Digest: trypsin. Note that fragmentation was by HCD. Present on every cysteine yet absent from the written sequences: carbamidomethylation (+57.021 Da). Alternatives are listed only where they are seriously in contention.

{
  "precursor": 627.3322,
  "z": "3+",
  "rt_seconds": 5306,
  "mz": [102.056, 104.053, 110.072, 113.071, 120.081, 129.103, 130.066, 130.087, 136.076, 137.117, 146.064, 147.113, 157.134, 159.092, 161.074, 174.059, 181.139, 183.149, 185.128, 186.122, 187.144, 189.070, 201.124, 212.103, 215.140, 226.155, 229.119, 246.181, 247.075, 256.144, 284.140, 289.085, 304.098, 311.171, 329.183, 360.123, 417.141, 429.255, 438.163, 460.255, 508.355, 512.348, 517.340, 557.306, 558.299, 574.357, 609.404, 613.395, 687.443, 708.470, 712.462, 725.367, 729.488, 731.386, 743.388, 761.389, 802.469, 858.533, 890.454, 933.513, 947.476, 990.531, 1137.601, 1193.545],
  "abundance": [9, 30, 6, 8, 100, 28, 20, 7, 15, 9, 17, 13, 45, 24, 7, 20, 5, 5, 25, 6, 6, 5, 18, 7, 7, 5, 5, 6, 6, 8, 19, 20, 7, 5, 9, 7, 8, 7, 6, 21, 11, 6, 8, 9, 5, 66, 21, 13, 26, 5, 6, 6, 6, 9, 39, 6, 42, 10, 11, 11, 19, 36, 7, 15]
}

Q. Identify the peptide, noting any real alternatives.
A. KPSFPWFGMDIGGTLVK, firm

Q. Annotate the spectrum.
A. y1 (147.113) | y2 (246.181) | y5 (517.340) | y6 (574.357) | y7 (687.443) | y8 (802.469) | y9 (933.513) | y10 (990.531) | y11 (1137.601) | b2 (226.155) | b4 (460.255) | b5 (557.306) | b6 (743.388) | b7 (890.454) | b8 (947.476) | b10 (1193.545) | y1-H2O (129.103) | y1-NH3 (130.087) | b6-H2O (725.367) | internal GM-CO (161.074) | internal TL-CO (187.144) | internal GM (189.070) | internal DI-CO (201.124) | internal TL (215.140) | internal DI (229.119) | internal MD (247.075) | internal PW-CO (256.144) | internal PW (284.140) | internal GMD (304.098) | internal IGGT (329.183) | immonium M (104.053) | immonium F (120.081) | immonium W (159.092)

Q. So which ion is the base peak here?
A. m/z 120.081, ion immonium F, the immonium ion of phenylalanine.

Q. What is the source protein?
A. Pantothenate kinase 3 (PANK3, Q9H999), residues 8 to 24.